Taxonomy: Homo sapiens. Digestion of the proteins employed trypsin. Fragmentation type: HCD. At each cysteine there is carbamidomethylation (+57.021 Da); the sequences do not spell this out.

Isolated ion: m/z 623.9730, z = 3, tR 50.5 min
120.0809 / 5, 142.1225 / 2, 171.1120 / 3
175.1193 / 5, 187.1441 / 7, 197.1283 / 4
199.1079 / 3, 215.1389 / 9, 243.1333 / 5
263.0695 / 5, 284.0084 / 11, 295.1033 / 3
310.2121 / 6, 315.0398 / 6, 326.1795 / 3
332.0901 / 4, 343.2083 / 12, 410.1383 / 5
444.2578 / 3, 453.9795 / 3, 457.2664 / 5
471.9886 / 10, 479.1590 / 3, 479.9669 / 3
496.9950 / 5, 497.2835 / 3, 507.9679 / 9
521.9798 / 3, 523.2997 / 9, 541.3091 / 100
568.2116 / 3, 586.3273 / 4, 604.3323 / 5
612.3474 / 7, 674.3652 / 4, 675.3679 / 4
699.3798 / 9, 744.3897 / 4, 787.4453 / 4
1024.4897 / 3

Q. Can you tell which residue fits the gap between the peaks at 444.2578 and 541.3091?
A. The difference is 97.0513, which corresponds to proline (P), residue mass 97.0528.

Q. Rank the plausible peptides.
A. LTLEFSAFDM(ox)SAPTPAR
How sure: high, 99%

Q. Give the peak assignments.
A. 175.1193 = y1; 343.2083 = y3; 444.2578 = y4; 541.3091 = y5; 612.3474 = y6; 699.3798 = y7; 215.1389 = b2; 457.2664 = b4; 604.3323 = b5; 1024.4897 = b9; 326.1795 = y3-NH3; 523.2997 = y5-H2O; 197.1283 = b2-H2O; 310.2121 = b3-H2O; 586.3273 = b5-H2O; 744.3897 = b7-H2O; 187.1441 = a2; 171.1120 = int PT-CO; 199.1079 = int PT; 243.1333 = int LE; 263.0695 = int DM(ox); 410.1383 = int FDM(ox); 120.0809 = imm. F

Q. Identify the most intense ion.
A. m/z 541.3091, ion y5, the last 5 residues (PTPAR), charge 1+.

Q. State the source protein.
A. Ubiquitin-like modifier-activating enzyme ATG7 (ATG7, O95352), residues 63 to 79.

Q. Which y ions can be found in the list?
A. y1, y3, y4, y5, y6 and y7.

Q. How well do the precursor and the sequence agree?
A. Error -0.4 ppm vs. calculated m/z 623.9732.